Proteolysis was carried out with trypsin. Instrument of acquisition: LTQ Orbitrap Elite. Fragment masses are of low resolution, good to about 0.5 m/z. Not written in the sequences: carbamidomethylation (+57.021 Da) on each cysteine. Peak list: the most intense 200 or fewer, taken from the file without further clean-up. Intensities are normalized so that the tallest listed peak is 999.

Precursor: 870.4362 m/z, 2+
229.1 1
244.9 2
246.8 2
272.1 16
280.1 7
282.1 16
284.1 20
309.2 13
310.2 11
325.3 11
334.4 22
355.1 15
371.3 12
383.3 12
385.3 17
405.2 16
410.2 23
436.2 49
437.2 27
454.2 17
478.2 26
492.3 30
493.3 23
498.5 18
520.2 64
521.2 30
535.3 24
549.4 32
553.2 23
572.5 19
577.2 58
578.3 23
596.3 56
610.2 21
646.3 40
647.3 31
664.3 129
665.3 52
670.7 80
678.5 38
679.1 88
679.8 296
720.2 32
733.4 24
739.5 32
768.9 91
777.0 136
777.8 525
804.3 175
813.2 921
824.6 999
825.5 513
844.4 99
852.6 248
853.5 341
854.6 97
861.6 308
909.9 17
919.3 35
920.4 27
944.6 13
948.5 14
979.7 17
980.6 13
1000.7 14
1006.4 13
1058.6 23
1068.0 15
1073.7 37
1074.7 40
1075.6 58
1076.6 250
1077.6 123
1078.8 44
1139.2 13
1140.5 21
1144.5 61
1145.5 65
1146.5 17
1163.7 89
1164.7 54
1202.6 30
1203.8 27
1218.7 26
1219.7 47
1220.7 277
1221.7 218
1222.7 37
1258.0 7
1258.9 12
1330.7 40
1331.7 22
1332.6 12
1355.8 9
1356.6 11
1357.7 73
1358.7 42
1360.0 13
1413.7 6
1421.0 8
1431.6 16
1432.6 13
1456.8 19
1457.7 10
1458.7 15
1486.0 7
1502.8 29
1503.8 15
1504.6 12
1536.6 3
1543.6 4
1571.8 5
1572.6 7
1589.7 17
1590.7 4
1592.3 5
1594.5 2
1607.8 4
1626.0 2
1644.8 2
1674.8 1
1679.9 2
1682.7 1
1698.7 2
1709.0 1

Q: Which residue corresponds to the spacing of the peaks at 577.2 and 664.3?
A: The residue matching the gap of 87.1 is serine (S), residue mass 87.0.

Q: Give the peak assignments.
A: y4 = 410.2, y5 +W = 596.3, y11 = 1076.6, y12 +S = 1163.7, y13 +G = 1220.7, y14 +H = 1357.7, y14^2 = 679.8, y16^2 +PV = 777.8, y17^2 +A = 813.2, b5 = 520.2, b6 +G = 577.2, b7 +S = 664.3, b13 = 1144.5, b14 +W = 1330.7, b16 +TA = 1502.8, y11-H2O = 1058.6, y12-H2O = 1145.5, y13-H2O = 1202.6, y14-H2O^2 = 670.7, b7-H2O = 646.3, b9-H2O = 844.4, a5 = 492.3, a6 = 549.4, a8 = 733.4, y16-H2O^2 or y16-NH3^2 = 768.9, p-H2O^2 = 861.6, b7 M+1 = 665.3, y11 M+1 = 1077.6, y12-H2O M+1 = 1146.5, y12 M+1 = 1164.7, y13-H2O M+1 = 1203.8, y13 M+1 = 1221.7, b14 M+1 = 1331.7, y14 M+1 = 1358.7, b16 M+1 = 1503.8

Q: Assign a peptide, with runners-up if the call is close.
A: DAPVHGSPTGPGAWTASK(+4) (99%)

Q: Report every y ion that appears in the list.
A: y4, y5, y11, y12, y13, y14, y16 and y17.

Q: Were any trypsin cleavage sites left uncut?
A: No site was missed.

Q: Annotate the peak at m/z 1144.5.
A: The peak at m/z 1144.5 is b13: the first 13 residues (DAPVHGSPTGPGA), charge 1+.

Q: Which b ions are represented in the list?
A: b5, b6, b7, b13, b14 and b16.